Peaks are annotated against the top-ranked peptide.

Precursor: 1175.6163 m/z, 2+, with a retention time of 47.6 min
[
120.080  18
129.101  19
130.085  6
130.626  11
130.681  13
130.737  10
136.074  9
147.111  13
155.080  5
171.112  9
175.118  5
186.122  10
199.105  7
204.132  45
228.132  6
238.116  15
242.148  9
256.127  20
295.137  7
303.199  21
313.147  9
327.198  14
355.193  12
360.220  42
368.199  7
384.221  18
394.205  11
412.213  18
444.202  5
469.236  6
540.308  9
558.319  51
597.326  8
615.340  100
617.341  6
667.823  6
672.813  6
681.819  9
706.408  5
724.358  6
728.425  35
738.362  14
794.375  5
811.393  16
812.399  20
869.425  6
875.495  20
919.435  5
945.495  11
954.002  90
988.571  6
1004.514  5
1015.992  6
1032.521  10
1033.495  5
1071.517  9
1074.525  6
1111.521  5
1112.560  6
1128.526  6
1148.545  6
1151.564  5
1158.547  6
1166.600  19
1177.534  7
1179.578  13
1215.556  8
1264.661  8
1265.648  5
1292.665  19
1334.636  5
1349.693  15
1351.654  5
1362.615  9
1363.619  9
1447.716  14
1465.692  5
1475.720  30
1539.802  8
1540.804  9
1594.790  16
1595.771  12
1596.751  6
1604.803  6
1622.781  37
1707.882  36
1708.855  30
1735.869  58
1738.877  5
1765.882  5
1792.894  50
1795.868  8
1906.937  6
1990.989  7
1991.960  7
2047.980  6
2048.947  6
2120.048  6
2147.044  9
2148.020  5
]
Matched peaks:
y1 +K: 147.11
y2 +G: 204.13
y3 +V: 303.20
y4 +G: 360.22
y6 +PT: 558.32
y7 +G: 615.34
y8 +L: 728.43
y9 +F: 875.50
y10 +L: 988.57
y15: 1539.80
y18 2+ +PNR: 954.00
b3 +AGL: 242.15
b5 +SD: 444.20
b8 +PNR: 811.39
b10 +PY: 1071.52
b11 +G: 1128.53
b12 +S: 1215.56
b13 +F: 1362.62
b13 2+: 681.82
b14 +L: 1475.72
b14 2+: 738.36
b15 +F: 1622.78
b16 +L: 1735.87
b17 +G: 1792.89
b19 +PT: 1990.99
b20 +G: 2047.98
b21 +V: 2147.04
y1-H2O: 129.10
y1-NH3: 130.09
y2-H2O: 186.12
y6-H2O: 540.31
y7-H2O: 597.33
y18-NH3 2+: 945.50
b8-NH3: 794.38
b11-NH3: 1111.52
b13-H2O 2+: 672.81
b20-NH3 2+: 1015.99
a13: 1334.64
a14: 1447.72
a15: 1594.79
p-H2O 2+: 1166.60
GP internal: 155.08
GL internal: 171.11
PT internal: 199.11
GPT-H2O internal: 238.12
GPT internal: 256.13
GPTG internal: 313.15
PTGV internal: 355.19
PNR internal: 368.20
PTGVG internal: 412.21
immonium F: 120.08
immonium Y: 136.07
b13 M+1: 1363.62
y15 M+1: 1540.80
Rank 1: AGLSDPNRPYGSFLFLGPTGVGK
Match probability: 99%
Modifications: none
Calculated monoisotopic mass: 2349.2117 Da
Precursor mass error: +2.7 ppm
Explained intensity: 71%
Observed mass: 2349.218 Da
Residues whose order the peaks leave open: A1-L3, S4-D5, P6-R8, P9-Y10, P18-T19

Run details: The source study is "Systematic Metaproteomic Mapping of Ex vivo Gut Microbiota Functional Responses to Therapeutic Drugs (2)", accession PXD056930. The sample: organism: human gut metagenome; material: feces (ex vivo cultured gut microbiota). Proteins were subjected to digestion with trypsin. The instrument was Orbitrap Exploris 480, and the fragmentation method was HCD.